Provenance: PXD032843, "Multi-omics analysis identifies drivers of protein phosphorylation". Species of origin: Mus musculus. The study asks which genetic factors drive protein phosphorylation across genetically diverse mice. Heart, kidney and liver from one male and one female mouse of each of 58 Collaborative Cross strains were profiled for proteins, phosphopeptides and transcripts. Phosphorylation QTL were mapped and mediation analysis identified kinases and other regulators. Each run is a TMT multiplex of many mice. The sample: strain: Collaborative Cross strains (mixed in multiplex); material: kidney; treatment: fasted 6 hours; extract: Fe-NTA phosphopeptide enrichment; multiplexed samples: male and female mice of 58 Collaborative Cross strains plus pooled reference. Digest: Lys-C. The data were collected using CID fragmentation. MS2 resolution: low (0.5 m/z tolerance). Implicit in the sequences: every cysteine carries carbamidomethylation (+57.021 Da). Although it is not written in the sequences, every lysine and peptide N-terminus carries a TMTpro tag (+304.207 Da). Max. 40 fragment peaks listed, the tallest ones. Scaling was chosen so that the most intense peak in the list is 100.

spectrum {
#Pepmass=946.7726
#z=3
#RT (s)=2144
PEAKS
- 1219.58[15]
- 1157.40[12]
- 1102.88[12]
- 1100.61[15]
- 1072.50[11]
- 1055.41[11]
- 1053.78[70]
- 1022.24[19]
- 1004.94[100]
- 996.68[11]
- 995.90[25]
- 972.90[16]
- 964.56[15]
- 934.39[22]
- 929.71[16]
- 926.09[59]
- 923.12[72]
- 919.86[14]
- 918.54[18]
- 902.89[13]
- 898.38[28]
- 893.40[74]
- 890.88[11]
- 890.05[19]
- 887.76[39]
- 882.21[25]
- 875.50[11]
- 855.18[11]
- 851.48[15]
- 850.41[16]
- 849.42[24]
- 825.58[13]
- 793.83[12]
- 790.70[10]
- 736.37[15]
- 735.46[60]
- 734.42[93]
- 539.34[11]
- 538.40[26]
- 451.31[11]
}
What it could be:
* AVS(ph)MHEVNM(ox)EM(ox)AENDPVSK, probability 0.45
* AVS(ph)M(ox)HEVNMEM(ox)AENDPVSK, probability 0.25
* AVS(ph)M(ox)HEVNM(ox)EMAENDPVSK, probability 0.15
Observed mass: 2837.296 Da
Assigned peaks (top candidate):
451.31  y1
538.40  y2
539.34  y2 M+1
734.42  y4
793.83  y11++
849.42  y5
850.41  y5 M+1
995.90  b14++